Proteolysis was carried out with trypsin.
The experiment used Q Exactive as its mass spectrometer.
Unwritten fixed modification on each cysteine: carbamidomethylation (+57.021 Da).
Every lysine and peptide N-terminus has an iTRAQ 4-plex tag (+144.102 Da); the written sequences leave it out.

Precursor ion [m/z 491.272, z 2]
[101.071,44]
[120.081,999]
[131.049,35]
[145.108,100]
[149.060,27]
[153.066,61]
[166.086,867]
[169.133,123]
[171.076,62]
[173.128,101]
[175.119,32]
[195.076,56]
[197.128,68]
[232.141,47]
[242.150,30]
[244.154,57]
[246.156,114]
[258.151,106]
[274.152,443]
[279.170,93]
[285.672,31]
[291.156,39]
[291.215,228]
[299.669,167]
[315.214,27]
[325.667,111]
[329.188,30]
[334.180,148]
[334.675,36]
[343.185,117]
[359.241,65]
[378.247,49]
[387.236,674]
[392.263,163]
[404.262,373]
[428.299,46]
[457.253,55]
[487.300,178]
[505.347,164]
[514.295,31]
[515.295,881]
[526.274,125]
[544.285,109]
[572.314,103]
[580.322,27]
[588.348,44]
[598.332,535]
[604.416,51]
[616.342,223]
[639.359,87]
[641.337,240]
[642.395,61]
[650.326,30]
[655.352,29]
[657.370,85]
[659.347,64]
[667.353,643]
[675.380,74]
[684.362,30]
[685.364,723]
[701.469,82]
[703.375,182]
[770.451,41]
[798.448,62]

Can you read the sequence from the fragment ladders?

Precursor (2+) at m/z 491.272: neutral mass 980.529 Da.

b ladder, starting at 1.007 for a proton, read from the N-terminus:
b1 274.152: +273.145 = E with the terminal +144.10
b2 387.236: +113.084 = L/I
b3 515.295: +128.059 = Q
b4 616.342: +101.047 = T
b5 703.375: +87.033 = S
The gap from the last b ion to the whole peptide (MH+, less water) is 260.15, which corresponds to maybe F + L/I; order not shown

Together the steps give ELQTS<gap 260.15>, with each open stretch written as its mass. L = Leu or Ile.

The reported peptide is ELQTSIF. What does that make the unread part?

- IF: calculated 260.152, observed 260.15
Total: 980.530 Da calculated, 980.529 Da from the precursor.

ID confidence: secure
Peak labels:
101.071  imm. Q
120.081  imm. F
145.108  tag ion
166.086  y1
242.150  int LQ
246.156  a1
274.152  b1
279.170  y2
359.241  a2
387.236  b2
487.300  a3
515.295  b3
588.348  a4
598.332  b4-H2O
616.342  b4
675.380  a5
685.364  b5-H2O
703.375  b5
798.448  b6-H2O